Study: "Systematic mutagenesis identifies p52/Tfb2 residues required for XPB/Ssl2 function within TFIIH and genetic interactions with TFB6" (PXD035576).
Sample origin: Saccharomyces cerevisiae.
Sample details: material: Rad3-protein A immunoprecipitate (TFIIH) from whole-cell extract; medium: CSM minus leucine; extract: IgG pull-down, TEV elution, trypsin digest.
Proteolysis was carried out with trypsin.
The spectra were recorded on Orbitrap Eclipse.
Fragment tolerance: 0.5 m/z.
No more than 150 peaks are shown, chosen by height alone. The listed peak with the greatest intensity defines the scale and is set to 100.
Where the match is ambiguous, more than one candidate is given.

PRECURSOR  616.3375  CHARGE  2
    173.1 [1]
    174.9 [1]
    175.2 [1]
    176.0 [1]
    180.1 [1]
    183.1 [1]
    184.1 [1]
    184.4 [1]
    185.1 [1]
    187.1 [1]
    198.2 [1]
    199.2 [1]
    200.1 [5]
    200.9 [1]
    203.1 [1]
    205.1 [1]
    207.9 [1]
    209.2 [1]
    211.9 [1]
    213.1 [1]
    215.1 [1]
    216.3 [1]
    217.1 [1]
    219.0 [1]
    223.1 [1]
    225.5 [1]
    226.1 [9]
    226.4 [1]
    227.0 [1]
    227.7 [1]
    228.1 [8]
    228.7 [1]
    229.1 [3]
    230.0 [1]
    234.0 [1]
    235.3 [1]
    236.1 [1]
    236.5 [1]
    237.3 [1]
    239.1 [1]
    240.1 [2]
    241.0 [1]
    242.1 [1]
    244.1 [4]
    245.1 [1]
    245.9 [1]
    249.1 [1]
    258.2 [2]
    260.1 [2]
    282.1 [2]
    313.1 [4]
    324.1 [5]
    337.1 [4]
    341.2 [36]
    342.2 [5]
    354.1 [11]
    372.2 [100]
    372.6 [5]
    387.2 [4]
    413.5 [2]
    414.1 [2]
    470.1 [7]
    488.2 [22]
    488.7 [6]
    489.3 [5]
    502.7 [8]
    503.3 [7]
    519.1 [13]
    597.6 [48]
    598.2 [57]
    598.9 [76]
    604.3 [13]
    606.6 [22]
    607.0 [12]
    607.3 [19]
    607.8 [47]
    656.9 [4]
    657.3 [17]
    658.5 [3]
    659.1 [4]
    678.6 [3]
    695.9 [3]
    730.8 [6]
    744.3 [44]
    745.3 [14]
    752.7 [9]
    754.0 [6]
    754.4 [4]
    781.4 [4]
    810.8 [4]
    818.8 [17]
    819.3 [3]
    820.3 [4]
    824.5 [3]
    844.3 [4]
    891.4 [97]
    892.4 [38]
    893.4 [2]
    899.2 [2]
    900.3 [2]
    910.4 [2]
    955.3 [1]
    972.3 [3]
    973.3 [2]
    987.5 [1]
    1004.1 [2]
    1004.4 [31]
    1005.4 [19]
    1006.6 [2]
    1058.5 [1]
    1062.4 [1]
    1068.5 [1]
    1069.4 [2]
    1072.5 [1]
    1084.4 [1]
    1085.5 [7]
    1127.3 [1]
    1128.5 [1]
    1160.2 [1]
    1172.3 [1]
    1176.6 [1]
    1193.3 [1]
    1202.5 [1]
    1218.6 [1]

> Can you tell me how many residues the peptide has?
The peptide is 11 residues long.

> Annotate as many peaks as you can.
- y2 +IK, 260.1
- y6, 657.3
- y7 +S, 744.3
- y7²⁺, 372.6
- y8 +F, 891.4
- y9 +L, 1004.4
- y9²⁺, 502.7
- b2 +NL, 228.1
- b3 +L, 341.2
- b4 +F, 488.2
- b8, 844.3
- b10 +QI, 1085.5
- b3-NH3, 324.1
- b4-H2O, 470.1
- a2, 200.1
- a3, 313.1
- parent-H2O²⁺, 607.3
- y6 M+1, 658.5
- y7 M+1, 745.3
- y8 M+1, 892.4
- y9 M+1, 1005.4

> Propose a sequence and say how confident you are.
#1 NLLFSPDGQIK [secure]

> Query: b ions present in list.
b2, b3, b4, b8 and b10.

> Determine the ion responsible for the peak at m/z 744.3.
You are looking at y7 at m/z 744.3, which corresponds to the last 7 residues (SPDGQIK), charge 1+.

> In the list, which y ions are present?
y2, y6, y7, y8 and y9.

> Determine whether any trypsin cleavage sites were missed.
No, none.